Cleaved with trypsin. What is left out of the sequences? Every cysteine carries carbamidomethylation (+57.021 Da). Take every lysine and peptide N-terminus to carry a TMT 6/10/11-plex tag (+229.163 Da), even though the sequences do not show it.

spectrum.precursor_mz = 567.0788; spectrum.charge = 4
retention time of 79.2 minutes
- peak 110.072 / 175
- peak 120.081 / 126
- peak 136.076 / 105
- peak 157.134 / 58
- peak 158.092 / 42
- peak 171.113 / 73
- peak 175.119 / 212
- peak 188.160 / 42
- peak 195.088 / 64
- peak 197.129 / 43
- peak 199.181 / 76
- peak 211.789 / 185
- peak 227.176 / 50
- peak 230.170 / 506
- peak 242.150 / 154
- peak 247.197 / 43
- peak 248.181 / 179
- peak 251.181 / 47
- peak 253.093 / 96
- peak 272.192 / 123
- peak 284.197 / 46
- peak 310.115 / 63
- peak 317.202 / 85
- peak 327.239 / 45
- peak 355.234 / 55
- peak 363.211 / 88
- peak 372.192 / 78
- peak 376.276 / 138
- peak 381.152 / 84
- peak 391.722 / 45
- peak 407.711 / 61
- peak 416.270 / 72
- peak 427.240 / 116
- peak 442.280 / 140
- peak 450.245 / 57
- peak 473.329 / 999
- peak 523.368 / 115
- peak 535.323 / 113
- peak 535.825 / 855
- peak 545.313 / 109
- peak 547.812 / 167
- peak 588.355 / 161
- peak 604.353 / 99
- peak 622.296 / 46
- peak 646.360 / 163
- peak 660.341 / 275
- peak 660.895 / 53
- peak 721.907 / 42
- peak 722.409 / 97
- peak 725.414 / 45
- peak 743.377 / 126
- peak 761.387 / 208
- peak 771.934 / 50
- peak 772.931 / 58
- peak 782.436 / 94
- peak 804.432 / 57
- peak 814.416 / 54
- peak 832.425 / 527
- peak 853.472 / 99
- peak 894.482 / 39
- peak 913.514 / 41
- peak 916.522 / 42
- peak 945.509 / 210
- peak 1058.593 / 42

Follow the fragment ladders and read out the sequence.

Precursor: m/z 567.0788; charge: 4+; neutral mass: 2264.286 Da.

y series, read from the C-terminus, starting from water plus a proton (19.018):
y1 376.276: +357.258 = K(+229.16)
y2 473.329: +97.053 = P
y3 588.355: +115.026 = D
y4 725.414: +137.059 = H
y5 782.436: +57.022 = G
y6 853.472: +71.036 = A
The gap from the last y ion to the whole peptide (MH+) is 1411.82, which corresponds to an unread stretch

Reading from the N-terminal end, the b series starts at a proton (1.007):
b1 317.202: +316.195 = S with the terminal +229.16
b2 416.270: +99.068 = V
b3 545.313: +129.043 = E
b4 660.341: +115.028 = D
b5 761.387: +101.046 = T
b6 832.425: +71.038 = A
b7 945.509: +113.084 = L/I
b8 1058.593: +113.084 = L/I

From b 1058.593, y 853.472 and the neutral mass: 354.24 = an unread stretch

These steps get as far as SVEDTALL<354.24>AGHDPK, leaving the gaps open. L stands for leucine or isoleucine, which have the same mass.

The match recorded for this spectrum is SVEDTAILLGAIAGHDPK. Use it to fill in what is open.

LGAI accounts for the 354.24 gap (calc. 354.227).
Total: 2264.278 Da calculated, 2264.286 Da from the precursor.

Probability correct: 99%
Fragment assignments: H immonium = 110.072; internal LG = 171.113; internal GH = 195.088; internal IL-CO = 199.181; internal IL = 227.176; intact tag = 230.170; internal LGA = 242.150; internal HD = 253.093; internal LLG = 284.197; internal GHD = 310.115; b1 = 317.202; internal LLGA = 355.234; y4++ = 363.211; y1 = 376.276; internal AGHD = 381.152; y5++ = 391.722; b2 = 416.270; y6++ = 427.240; y2 = 473.329; b3 = 545.313; y9++ = 547.812; y3 = 588.355; y10++ = 604.353; b4 = 660.341; y11++ = 660.895; y4 = 725.414; b5-H2O = 743.377; b5 = 761.387; y5 = 782.436; a6 = 804.432; b6-H2O = 814.416; b6 = 832.425; y6 = 853.472; b7 = 945.509; b8 = 1058.593